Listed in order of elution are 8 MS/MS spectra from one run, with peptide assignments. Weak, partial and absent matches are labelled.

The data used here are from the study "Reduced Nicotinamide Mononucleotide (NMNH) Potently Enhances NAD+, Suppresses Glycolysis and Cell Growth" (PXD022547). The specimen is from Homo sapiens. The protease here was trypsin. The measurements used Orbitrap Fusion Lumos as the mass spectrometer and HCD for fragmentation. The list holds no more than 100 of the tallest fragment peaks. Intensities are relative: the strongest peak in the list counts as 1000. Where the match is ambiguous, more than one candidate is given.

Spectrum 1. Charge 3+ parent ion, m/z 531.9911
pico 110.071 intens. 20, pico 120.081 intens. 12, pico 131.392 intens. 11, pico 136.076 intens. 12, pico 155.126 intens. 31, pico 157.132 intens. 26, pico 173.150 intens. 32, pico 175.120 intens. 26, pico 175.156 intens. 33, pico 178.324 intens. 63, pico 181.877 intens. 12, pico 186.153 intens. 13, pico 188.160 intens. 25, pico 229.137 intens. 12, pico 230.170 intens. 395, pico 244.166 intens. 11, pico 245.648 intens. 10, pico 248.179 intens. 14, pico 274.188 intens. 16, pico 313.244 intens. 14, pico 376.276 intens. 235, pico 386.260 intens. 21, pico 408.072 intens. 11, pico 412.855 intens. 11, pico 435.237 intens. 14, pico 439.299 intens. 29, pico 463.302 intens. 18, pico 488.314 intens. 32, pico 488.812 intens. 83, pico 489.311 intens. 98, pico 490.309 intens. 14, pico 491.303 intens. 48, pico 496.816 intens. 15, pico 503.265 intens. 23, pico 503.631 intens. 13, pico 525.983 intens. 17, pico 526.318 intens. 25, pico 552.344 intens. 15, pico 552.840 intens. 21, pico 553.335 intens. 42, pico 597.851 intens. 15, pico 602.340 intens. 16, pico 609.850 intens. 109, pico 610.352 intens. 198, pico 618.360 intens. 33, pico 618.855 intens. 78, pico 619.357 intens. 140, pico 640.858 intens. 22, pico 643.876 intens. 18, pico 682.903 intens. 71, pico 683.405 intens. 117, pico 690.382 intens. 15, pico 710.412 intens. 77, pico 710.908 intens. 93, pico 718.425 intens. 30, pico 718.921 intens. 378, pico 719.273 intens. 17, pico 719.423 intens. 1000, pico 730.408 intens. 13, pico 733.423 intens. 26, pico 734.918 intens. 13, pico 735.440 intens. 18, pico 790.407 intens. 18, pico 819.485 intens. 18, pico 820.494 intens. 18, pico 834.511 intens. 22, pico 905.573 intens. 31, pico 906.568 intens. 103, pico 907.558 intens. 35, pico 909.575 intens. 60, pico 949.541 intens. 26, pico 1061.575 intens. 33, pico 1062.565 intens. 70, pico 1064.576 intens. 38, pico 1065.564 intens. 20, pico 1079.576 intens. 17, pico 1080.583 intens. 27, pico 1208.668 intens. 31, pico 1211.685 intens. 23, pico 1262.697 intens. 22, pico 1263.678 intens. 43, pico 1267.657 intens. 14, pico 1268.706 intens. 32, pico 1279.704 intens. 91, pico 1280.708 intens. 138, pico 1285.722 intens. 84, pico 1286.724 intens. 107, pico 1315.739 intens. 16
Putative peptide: MK[+229.1629]EK[+229.1629]QDK[+229.1629]
Assignment confidence: probable, 95%
PTMs: a TMT 6/10/11-plex tag on K2, a TMT 6/10/11-plex tag on K4 and a TMT 6/10/11-plex tag on K7
Elemental formula: C61[13C]12H127N14[15N]3O19S
Assignments:
230.17  whole tag
376.28  y1+
619.36  y3+
609.85  b6++
489.31  b2+
488.81  y4++
491.30  y2+
553.34  y5++
618.36  b3+
488.31  b4++
526.32  precursor-NH3+++
525.98  precursor-H2O+++
602.34  y3-NH3+
552.34  b5++

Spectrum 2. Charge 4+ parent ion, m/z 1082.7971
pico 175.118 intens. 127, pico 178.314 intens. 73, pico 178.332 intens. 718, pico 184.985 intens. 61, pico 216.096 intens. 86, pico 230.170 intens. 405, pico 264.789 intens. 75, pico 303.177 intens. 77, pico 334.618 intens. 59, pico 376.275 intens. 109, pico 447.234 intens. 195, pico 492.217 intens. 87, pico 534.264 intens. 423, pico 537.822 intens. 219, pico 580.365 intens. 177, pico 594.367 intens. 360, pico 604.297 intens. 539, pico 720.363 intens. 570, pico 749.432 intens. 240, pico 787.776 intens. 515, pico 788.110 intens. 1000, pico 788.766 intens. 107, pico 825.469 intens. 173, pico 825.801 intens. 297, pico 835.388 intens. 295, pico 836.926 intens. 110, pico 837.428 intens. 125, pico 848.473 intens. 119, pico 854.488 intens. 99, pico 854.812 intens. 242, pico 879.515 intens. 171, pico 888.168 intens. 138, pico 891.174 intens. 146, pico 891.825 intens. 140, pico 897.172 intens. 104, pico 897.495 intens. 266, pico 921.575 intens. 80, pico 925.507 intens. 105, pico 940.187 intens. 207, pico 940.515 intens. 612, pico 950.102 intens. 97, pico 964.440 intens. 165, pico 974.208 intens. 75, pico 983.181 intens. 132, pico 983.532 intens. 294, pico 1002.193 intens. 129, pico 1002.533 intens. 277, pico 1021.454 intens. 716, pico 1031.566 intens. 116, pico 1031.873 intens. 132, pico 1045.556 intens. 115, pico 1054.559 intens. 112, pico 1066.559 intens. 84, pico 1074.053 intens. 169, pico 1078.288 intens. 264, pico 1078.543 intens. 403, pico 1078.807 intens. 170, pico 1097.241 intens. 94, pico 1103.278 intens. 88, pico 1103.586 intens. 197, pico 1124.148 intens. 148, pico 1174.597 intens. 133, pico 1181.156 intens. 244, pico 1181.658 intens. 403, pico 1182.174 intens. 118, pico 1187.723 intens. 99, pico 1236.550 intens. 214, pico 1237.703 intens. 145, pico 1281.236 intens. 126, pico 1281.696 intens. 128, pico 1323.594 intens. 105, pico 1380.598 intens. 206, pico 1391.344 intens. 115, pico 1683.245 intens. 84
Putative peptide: [+229.1629]-MQDIK[+229.1629]LPLSK[+229.1629]GTMDDISQEEGSSQGEDSVSGSQR isolated at M+1
Assignment confidence: secure, 99%
PTMs: a TMT 6/10/11-plex tag on the N-terminus, a TMT 6/10/11-plex tag on K5 and a TMT 6/10/11-plex tag on K10
Elemental formula: C170[13C]12H303N46[15N]3O67S2
Assignments:
788.11  b15+++ 13C
1021.45  y10+
940.52  b19+++ 13C
720.36  y7+
604.30  b3+
787.78  b15+++
534.26  y5+
230.17  whole tag
1078.54  precursor-NH3++++ 13C
1181.66  b15++ 13C
594.37  b6++
825.80  b16+++ 13C
835.39  y8+
1002.53  b21+++ 13C
1078.29  precursor-NH3++++
1181.16  b15++
749.43  b14+++
537.82  b5++
1236.55  y12+
940.19  b19+++
1380.60  y14+
447.23  y4+
825.47  b16+++
964.44  y9+
1237.70  b16++
983.18  b20+++
1002.19  b21+++
175.12  y1+
1281.24  b17++
1323.59  y13+
897.17  b18+++
1187.72  b6+
854.49  b17+++
950.10  b11++
216.10  int SQ
921.58  b10++
303.18  y2+

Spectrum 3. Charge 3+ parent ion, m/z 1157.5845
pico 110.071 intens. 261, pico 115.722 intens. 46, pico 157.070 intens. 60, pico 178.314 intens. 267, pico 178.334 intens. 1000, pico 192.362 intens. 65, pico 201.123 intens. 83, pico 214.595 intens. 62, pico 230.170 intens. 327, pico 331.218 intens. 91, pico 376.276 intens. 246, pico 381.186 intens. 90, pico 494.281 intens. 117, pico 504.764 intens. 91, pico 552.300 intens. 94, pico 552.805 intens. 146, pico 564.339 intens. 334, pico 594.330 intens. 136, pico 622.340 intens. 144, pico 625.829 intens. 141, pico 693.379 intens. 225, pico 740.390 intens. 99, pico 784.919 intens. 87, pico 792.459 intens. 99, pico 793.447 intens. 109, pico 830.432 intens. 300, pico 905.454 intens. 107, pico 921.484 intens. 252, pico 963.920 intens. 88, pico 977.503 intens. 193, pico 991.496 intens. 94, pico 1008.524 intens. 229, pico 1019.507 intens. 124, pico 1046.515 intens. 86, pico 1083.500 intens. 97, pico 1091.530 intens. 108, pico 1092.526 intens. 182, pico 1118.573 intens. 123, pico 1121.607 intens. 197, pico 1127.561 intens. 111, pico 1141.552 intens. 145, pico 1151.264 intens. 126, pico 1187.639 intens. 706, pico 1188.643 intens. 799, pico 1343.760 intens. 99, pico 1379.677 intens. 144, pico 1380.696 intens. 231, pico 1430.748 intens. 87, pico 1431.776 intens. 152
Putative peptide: [+229.1629]-TYQGLESLEEVC[+57.0215]VYHSGVPIFHEGMK[+229.1629] isolated at M+3
Assignment confidence: secure, 99%
PTMs: a TMT 6/10/11-plex tag on the N-terminus, carbamidomethylation on C12 and a TMT 6/10/11-plex tag on K26
Elemental formula: C150[13C]8H241N35[15N]2O46S2
Assignments:
1188.64  y8+ 13C
1187.64  y8+
564.34  y3+
230.17  whole tag
830.43  y5+
110.07  immonium H
921.48  b6+
376.28  y1+
1008.52  b7+
693.38  y4+
1121.61  b8+
977.50  y6+
1379.68  b10+
622.34  b3+
594.33  y8++
1019.51  b15++
494.28  b2+
1091.53  b17++
1343.76  y10+
792.46  b5+
991.50  b7-NH3+
331.22  b1+
381.19  int HSGV
1430.75  y11+
1046.52  y25+++
201.12  int SL

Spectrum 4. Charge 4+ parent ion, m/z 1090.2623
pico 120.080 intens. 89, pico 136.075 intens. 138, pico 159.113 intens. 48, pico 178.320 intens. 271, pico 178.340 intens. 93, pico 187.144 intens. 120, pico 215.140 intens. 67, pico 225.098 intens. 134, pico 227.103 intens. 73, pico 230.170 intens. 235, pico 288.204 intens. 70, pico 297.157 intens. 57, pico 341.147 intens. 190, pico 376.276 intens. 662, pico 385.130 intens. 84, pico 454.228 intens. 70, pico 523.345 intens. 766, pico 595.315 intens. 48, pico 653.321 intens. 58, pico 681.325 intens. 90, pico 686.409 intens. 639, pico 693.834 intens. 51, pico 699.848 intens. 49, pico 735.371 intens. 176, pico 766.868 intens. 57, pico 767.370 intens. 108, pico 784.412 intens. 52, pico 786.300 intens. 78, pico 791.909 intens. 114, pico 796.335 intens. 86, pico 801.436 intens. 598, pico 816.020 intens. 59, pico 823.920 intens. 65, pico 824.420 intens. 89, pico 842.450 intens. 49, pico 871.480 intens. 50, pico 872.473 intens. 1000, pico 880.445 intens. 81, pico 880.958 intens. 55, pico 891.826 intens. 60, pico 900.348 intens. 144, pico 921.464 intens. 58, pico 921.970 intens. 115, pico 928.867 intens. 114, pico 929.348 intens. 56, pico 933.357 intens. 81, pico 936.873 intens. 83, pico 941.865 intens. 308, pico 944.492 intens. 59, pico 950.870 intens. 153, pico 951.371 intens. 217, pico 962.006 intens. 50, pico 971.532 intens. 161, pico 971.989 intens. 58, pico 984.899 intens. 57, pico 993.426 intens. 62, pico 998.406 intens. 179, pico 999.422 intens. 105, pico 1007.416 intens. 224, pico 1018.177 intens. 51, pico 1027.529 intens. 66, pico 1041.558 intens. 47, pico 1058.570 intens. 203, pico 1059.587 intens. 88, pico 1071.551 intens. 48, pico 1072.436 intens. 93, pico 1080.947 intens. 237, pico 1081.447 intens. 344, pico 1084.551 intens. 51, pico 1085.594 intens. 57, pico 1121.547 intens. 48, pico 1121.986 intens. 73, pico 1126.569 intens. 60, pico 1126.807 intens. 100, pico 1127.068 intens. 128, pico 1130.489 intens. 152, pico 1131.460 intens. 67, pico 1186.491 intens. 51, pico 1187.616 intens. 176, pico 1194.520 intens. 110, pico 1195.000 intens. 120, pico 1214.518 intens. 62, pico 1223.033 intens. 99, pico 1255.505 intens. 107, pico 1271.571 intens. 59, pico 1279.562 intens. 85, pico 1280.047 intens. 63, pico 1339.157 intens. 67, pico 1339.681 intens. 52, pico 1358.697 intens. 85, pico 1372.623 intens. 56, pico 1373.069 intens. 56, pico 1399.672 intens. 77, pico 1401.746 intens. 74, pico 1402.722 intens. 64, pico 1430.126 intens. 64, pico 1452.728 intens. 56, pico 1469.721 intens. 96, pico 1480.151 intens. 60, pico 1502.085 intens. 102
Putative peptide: DQGSRHDSEQDNSDNNTIFVQGLGENVTIESVADYFK[+229.1629]
Assignment confidence: secure, 99%
PTMs: a TMT 6/10/11-plex tag on K37
Elemental formula: C181[13C]4H282N51[15N]O70
Assignments:
872.47  y5+
523.35  y2+
376.28  y1+
686.41  y3+
801.44  y4+
1081.45  b19++ 13C
941.87  b17-H2O++
1080.95  b19++
230.17  whole tag
1007.42  b18++
951.37  b17++ 13C
1058.57  y7+
998.41  b18-H2O++
1187.62  y8+
971.53  y6+
950.87  b17++
1130.49  b20++
900.35  b16++
136.08  immonium Y
187.14  int TI-CO
1194.52  b21++
1255.51  b11+
1223.03  b22++
1072.44  b19-NH3++
120.08  immonium F
796.34  b7+
1279.56  b23++
786.30  b14++
1401.75  y10+
215.14  int TI
1214.52  b22-NH3++
891.83  b16-NH3++
784.41  y4-NH3+
1041.56  y7-NH3+

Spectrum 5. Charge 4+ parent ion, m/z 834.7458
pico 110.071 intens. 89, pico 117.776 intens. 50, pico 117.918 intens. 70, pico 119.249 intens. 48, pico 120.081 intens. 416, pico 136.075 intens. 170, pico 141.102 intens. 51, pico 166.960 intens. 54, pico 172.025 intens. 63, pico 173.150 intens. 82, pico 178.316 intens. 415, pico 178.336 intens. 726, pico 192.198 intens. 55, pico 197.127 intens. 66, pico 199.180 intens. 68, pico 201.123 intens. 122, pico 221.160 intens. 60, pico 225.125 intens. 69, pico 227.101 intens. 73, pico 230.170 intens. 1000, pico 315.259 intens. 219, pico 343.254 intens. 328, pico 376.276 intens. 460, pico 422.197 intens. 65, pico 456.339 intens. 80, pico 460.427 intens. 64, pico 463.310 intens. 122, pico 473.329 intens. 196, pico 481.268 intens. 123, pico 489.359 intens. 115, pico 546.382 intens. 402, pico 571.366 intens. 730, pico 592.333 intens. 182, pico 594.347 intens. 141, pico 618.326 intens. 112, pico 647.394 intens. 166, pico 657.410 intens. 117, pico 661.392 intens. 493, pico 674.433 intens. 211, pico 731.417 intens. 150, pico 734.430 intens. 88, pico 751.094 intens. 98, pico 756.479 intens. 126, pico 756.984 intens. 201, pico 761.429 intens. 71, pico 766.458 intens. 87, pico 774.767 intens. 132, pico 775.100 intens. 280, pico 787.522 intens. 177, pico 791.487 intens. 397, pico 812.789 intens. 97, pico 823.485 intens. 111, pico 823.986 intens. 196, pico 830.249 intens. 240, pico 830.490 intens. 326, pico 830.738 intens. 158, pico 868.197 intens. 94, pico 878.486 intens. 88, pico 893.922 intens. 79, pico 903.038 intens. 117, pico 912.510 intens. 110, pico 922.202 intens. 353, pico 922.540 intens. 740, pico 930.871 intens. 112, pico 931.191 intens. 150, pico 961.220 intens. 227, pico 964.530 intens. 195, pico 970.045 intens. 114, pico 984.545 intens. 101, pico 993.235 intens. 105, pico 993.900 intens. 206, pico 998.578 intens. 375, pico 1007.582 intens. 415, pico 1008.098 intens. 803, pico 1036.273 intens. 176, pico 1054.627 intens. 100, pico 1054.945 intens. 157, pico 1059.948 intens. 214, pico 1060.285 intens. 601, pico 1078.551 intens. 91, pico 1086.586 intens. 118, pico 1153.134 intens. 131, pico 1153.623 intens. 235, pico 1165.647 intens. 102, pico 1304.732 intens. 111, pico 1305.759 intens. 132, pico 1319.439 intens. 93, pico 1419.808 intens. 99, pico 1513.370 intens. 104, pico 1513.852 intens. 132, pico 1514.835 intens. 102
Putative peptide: [+229.1629]-LLDYTEK[+229.1629]PLYENLRDILLQGLK[+229.1629] isolated at M+1
Assignment confidence: secure, 99%
PTMs: a TMT 6/10/11-plex tag on the N-terminus, a TMT 6/10/11-plex tag on K7 and a TMT 6/10/11-plex tag on K22
Elemental formula: C146[13C]12H259N32[15N]3O42
Assignments:
230.17  whole tag
922.54  y19+++ 13C
571.37  b3+
661.39  b7++
376.28  y1+
1007.58  y15++
546.38  y3+
998.58  y15-H2O++
922.20  y19+++
343.25  b1+
775.10  b15+++ 13C
830.25  precursor-NH3++++
315.26  a1+
674.43  y4+
756.98  y11++ 13C
964.53  b6+
787.52  y5+
136.08  immonium Y
774.77  b15+++
1153.13  b15-NH3++
756.48  y11++
657.41  y4-NH3+
489.36  y2+
1304.73  b7-NH3+
912.51  b11++
734.43  b4+
766.46  b9++
456.34  b2+

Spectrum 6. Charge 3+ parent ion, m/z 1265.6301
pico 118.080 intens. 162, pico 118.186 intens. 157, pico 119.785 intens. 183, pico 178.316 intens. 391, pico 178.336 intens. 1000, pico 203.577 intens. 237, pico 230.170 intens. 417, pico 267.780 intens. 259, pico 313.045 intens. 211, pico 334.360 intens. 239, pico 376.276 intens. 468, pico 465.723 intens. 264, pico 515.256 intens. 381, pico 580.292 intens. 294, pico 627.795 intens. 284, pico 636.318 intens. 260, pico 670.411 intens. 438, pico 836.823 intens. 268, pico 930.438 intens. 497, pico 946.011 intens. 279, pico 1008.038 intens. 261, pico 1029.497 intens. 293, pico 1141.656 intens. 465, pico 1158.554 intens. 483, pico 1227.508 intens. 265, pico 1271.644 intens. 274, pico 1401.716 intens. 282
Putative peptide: [+229.1629]-GSDSPAADVEIEYVTEEPEIYEPNFIFFK[+229.1629] isolated at M+1
Assignment confidence: probable, 90%
PTMs: a TMT 6/10/11-plex tag on the N-terminus and a TMT 6/10/11-plex tag on K29
Elemental formula: C170[13C]8H259N33[15N]2O56
Assignments:
930.44  b8+
1158.55  b10+
376.28  y1+
1141.66  y7+
670.41  y3+
230.17  whole tag
1029.50  b9+
1271.64  b11+

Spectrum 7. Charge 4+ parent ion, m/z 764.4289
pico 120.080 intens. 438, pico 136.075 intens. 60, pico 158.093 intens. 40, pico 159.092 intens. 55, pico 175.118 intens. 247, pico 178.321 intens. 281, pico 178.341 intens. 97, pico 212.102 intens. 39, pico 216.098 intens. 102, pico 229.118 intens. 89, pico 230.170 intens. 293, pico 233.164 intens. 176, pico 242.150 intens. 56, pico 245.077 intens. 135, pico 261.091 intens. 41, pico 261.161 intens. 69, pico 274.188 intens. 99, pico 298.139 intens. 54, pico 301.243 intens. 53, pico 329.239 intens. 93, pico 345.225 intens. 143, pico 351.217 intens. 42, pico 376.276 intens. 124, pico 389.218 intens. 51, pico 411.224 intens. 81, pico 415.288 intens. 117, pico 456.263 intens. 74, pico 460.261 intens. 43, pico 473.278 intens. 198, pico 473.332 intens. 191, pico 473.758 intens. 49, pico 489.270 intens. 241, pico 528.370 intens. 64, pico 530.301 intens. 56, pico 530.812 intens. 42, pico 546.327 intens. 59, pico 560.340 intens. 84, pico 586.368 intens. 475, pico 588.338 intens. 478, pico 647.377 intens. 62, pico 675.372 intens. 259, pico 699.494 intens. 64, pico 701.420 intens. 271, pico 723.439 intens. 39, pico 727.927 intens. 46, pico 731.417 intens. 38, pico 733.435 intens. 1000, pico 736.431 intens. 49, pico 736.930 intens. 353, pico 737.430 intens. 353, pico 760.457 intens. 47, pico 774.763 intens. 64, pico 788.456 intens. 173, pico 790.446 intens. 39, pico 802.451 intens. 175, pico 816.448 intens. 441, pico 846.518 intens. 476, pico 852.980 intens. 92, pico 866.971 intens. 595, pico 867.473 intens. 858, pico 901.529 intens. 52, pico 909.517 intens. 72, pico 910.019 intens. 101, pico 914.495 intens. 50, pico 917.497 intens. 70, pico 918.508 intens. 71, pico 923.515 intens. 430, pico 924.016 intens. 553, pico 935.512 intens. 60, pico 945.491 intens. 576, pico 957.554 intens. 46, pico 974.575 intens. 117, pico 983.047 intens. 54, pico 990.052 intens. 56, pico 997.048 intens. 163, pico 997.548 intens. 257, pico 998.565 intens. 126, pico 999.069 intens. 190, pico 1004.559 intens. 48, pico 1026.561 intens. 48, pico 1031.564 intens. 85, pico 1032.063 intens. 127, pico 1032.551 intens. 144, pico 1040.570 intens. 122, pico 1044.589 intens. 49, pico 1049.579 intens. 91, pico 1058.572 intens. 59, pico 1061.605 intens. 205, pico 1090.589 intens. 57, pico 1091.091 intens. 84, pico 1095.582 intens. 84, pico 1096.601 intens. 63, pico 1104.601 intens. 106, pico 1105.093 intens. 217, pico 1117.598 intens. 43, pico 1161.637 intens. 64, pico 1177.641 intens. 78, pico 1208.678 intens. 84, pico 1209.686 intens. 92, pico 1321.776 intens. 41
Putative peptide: [+229.1629]-VC[+57.0215]VIDEIGK[+229.1629]MELFSQLFIQAVR isolated at M+1
Assignment confidence: secure, 99%
PTMs: a TMT 6/10/11-plex tag on the N-terminus, carbamidomethylation on C2 and a TMT 6/10/11-plex tag on K9
Elemental formula: C133[13C]8H231N31[15N]2O37S2
Assignments:
733.44  y6+
867.47  b11++ 13C
866.97  b11++
945.49  b6+
924.02  b12++ 13C
588.34  b3+
846.52  y7+
586.37  y5+
816.45  b5+
120.08  immonium F
923.52  b12++
737.43  b9++ 13C
736.93  b9++
230.17  whole tag
701.42  b4+
675.37  int GK[+229.1629]ME
997.55  b13++ 13C
175.12  y1+
489.27  b2+
1105.09  b15++ 13C
1061.61  y9+
473.28  y4+
999.07  y15++ 13C
233.16  int LF-CO
802.45  b10++
788.46  a5+
997.05  b13++
345.23  y3+
245.08  int DE
1032.06  b14-H2O++ 13C
998.57  y15++
1040.57  b14++
415.29  int GK[+229.1629]
974.58  y8+
1104.60  b15++
216.10  int SQ
274.19  y2+
329.24  b1+
1209.69  y10+ 13C
229.12  int ID
1031.56  b14-H2O++
560.34  a3+
1208.68  y10+
1095.58  b15-H2O++
918.51  a6+ 13C
917.50  a6+
261.16  int LF
528.37  int IGK[+229.1629]
1058.57  b7+
546.33  int GK[+229.1629]M
990.05  y15-NH3++
242.15  int QL
301.24  a1+
389.22  int QLF
1044.59  y9-NH3+
957.55  y8-NH3+
727.93  b9-H2O++
261.09  int ME
158.09  y1-NH3+

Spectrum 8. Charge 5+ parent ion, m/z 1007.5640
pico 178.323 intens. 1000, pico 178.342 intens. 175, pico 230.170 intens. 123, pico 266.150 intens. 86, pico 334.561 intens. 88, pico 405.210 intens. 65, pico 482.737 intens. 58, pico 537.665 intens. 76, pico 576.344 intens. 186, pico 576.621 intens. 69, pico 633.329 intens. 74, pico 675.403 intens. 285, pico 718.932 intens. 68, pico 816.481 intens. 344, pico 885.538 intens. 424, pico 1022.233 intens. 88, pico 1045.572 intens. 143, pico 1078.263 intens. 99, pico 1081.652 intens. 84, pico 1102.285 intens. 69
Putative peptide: [+229.1629]-AQFVPLPVSVSVEFAVAATDC[+57.0215]IAK[+229.1629]EVVDPTK[+229.1629]C[+57.0215]NLLAEK[+229.1629] isolated at M+1
Assignment confidence: uncertain, 60%
Competing matches: anything else [uncertain, 40%]
Assignments:
885.54  b6+
816.48  y10++
675.40  b4+
230.17  whole tag
1078.26  y23+++
1081.65  b8+